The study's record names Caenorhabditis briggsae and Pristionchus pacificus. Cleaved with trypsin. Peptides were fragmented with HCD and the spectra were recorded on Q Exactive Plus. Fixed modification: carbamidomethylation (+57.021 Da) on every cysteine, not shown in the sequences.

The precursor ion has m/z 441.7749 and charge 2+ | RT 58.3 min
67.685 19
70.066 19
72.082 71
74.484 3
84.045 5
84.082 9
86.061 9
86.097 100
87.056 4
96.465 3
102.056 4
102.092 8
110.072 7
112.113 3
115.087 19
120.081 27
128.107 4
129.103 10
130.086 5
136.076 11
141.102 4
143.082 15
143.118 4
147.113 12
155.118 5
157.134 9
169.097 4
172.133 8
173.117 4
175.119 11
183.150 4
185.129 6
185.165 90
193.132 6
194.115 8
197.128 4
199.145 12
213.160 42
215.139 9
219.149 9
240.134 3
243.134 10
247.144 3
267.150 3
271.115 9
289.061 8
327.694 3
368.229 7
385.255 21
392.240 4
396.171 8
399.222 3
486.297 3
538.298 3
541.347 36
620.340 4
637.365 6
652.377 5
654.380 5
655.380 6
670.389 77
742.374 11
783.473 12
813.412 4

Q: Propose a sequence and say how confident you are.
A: VLEGVPIR
P(correct): 0.99

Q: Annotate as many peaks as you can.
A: immonium P = 70.066 | immonium V = 72.082 | immonium E-H2O = 84.045 | immonium L/I = 86.097 | immonium E = 102.056 | y1 = 175.119 | a2 = 185.165 | VP internal = 197.128 | b2 = 213.160 | LE-CO internal = 215.139 | LE internal = 243.134 | y3-NH3 = 368.229 | y3 = 385.255 | y7++ = 392.240 | b4 = 399.222 | y5 = 541.347 | y6-H2O = 652.377 | y6 = 670.389 | y7 = 783.473